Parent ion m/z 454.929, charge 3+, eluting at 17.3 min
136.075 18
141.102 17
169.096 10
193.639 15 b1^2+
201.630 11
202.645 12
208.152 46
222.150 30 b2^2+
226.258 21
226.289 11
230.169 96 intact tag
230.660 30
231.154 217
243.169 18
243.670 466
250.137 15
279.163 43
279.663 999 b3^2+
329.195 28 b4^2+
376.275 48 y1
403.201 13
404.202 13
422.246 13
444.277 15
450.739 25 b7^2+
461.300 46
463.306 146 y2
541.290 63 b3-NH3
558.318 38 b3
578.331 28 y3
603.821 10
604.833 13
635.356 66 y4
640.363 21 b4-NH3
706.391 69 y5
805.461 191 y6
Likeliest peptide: [TMT6plex]-RGN[Deamidated]VAGDSK[TMT6plex] - 98%
Modifications: a TMT 6/10/11-plex tag on the N-terminus, deamidation on N3 and a TMT 6/10/11-plex tag on K9
Molecular formula: C51[13C]8H101N15[15N]2O19
Share of listed intensity explained: 64%
Neutral mass: 1361.765 Da

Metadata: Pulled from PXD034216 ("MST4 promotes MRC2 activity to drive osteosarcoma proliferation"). Taxon: Homo sapiens. Sample details: strain: SaOS-2; material: osteosarcoma cells; tmt mix: MST4 overexpression and empty vector control, three replicates each. Proteins were proteolysed with trypsin. How were the spectra acquired? On Orbitrap Fusion, using HCD.